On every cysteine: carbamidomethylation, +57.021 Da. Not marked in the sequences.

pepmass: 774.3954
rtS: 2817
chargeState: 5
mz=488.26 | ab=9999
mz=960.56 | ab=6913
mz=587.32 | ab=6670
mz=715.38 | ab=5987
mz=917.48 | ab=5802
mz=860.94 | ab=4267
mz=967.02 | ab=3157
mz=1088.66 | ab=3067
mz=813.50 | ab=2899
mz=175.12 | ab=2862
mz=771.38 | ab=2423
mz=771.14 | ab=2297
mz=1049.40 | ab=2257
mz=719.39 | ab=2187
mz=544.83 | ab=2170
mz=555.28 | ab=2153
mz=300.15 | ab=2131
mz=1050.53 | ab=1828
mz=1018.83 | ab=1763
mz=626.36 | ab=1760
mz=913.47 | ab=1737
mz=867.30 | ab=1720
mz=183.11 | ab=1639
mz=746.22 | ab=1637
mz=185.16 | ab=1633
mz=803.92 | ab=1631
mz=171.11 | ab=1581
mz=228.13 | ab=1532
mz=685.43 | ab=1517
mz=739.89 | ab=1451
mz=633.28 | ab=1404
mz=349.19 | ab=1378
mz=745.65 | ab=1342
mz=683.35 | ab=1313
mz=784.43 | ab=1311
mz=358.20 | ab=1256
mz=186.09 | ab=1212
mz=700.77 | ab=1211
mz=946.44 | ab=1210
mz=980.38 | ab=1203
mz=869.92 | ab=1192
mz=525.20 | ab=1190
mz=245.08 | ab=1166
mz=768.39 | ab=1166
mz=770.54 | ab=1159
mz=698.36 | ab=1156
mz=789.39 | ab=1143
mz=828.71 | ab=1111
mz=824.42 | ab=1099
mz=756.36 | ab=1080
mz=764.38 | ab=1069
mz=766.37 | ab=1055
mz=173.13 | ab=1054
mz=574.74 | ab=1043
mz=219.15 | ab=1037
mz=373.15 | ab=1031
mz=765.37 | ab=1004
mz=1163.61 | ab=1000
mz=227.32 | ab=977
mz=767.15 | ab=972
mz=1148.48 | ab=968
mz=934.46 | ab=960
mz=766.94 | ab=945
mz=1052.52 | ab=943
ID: LVKVQLSNDFDEYIMAIEQTIKSGSDEVQVGQQR (prob. 60%)
Measured neutral mass: 3866.941 Da
Identified fragments:
175.12  y1
488.26  y4
587.32  y5
715.38  y6
358.20  y6 2+
1018.83  b27 3+
698.36  y6-NH3
824.42  b14-NH3 2+
185.16  a2

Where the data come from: Recorded for this sample: material: plasma. The protease here was trypsin. Fragmentation = HCD.